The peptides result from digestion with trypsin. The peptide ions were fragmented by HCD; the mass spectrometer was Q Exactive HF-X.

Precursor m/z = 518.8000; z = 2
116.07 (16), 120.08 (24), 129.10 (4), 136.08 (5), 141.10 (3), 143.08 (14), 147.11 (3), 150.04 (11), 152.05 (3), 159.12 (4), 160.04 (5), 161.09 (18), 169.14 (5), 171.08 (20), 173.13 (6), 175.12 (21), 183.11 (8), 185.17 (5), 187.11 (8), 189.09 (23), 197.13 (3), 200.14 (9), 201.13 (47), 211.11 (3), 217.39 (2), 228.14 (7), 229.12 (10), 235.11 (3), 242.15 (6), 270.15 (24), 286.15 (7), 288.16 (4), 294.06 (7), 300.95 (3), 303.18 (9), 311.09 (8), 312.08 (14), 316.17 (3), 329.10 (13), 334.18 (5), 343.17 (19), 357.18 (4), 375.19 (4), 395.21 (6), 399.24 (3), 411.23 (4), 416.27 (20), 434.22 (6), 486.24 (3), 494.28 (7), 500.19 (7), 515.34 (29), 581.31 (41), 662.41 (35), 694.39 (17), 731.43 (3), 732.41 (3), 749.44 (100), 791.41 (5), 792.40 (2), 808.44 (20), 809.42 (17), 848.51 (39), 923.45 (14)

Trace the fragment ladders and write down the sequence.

Precursor neutral mass is 1035.585 Da (m/z 518.8000, charge state 2+).

y series, C-terminal end first, starting from the mass of water plus a proton (19.018):
y1 175.12: +156.10 = R
y2 303.18: +128.06 = Q
y3 416.27: +113.09 = L/I
y4 515.34: +99.07 = V
y5 662.41: +147.07 = F
y6 749.44: +87.03 = S
y7 848.51: +99.07 = V
MH+ exceeds the last y ion by 188.08, corresponding to tentatively S + T, order unknown

b series, read from the N-terminus, beginning at a proton (1.007):
b2 189.09: +188.08 = tentatively S + T, order unknown
b3 288.16: +99.07 = V
b4 375.19: +87.03 = S

So far the sequence reads <gap 188.08>VSFVLQR, with masses in place of the unread parts. L = Leu or Ile.

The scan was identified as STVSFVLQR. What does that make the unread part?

188.08 = ST (calculated 188.080)
The whole peptide comes to 1035.571 Da, against 1035.585 measured.

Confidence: almost certain
Assignments: 175.12 = y_1 | 303.18 = y_2 | 416.27 = y_3 | 515.34 = y_4 | 662.41 = y_5 | 749.44 = y_6 | 848.51 = y_7 | 189.09 = b_2 | 288.16 = b_3 | 375.19 = b_4 | 286.15 = y_2-NH3 | 399.24 = y_3-NH3 | 731.43 = y_6-H2O | 732.41 = y_6-NH3 | 171.08 = b_2-H2O | 270.15 = b_3-H2O | 357.18 = b_4-H2O | 161.09 = a_2 | 159.12 = internal-VS-CO | 173.13 = internal-TV-CO | 183.11 = internal-TV-H2O | 187.11 = internal-VS | 201.13 = internal-TV | 235.11 = internal-SF | 242.15 = internal-LQ | 316.17 = internal-VSF-H2O | 334.18 = internal-VSF | 120.08 = Imm-F
Probable co-eluting peptide: DINLSVYGR (2+), giving 229.12 = b_2 | 343.17 = b_3 | 395.21 = y_3 | 494.28 = y_4 | 808.44 = y_7